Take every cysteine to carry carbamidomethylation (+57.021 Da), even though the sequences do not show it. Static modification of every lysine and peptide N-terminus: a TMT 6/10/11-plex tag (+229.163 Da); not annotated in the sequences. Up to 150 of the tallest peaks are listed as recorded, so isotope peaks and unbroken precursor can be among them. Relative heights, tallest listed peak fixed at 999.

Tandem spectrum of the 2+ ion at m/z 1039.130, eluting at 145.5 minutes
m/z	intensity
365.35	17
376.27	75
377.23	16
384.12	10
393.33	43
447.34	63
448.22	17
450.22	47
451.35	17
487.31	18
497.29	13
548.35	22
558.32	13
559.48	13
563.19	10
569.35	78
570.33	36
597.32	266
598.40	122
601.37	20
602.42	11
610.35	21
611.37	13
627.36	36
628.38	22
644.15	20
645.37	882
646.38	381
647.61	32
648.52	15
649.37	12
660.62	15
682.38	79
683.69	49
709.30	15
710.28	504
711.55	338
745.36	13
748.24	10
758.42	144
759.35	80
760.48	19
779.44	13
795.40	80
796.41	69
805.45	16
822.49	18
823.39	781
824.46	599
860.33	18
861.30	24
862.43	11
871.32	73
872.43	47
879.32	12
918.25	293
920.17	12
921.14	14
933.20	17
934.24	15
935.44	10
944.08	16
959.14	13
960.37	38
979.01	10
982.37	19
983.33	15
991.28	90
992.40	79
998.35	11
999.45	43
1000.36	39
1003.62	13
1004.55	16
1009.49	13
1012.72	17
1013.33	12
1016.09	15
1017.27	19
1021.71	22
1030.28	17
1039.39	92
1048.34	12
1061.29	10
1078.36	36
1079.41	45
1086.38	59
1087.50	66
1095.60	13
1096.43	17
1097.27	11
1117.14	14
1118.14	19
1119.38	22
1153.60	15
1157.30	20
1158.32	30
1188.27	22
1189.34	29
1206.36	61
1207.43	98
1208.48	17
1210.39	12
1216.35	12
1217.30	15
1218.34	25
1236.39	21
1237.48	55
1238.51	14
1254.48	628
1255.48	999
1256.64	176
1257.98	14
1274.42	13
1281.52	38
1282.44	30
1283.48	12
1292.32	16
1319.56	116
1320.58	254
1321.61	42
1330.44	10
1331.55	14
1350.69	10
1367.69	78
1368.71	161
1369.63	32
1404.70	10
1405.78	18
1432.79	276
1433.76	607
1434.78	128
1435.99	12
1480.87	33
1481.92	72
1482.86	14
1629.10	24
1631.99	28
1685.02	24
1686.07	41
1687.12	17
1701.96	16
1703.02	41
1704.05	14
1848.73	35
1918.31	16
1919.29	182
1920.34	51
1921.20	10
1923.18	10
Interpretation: YGFLLPASQIIPTAK [secure, 99%]
Mods: only the fixed ones | Matched intensity: 43% | Bond coverage: 11 of 14 | From protein: Carboxypeptidase A1 (CPA1, P15085) | Location: 387-401 | Organism: Homo sapiens | Measured neutral mass: 2076.245 Da | Order not shown by the fragments: P6-S8, Q9-I10
Assigned peaks: y1 (376.27), y1 isotope (377.23), y2 (447.34), y2 isotope (448.22), b2 (450.22), b2 isotope (451.35), y3 (548.35), a3 (569.35), b3 (597.32), b3 isotope (598.40), y4-H2O (627.36), y4 (645.37), y4 isotope (646.38), a4 (682.38), b4 (710.28), y5 (758.42), y5 isotope (759.35), a5 (795.40), b5 (823.39), y7 (999.45), y10 (1254.48), b10 (1319.56), y11 (1367.69), b11 (1432.79), y12 (1480.87), y14 (1685.02)

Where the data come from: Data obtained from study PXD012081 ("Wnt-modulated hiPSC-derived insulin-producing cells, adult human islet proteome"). The material is from Homo sapiens. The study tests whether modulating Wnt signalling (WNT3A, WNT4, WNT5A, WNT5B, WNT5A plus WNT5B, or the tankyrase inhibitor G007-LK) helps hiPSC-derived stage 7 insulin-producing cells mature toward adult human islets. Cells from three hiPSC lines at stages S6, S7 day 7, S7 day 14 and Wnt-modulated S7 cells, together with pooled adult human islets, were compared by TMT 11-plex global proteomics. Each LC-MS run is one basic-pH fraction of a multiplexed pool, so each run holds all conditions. Experimental condition: run type: fraction series; material: hiPSC-derived pancreatic endocrine cells and adult pancreatic islets (mixed in TMT pool); extract: basic pH reversed-phase peptide fraction. The proteins underwent trypsin digestion. The instrument was Orbitrap Fusion, and the fragmentation method was CID. Fragments were measured at unit resolution, so match them within 0.5 m/z.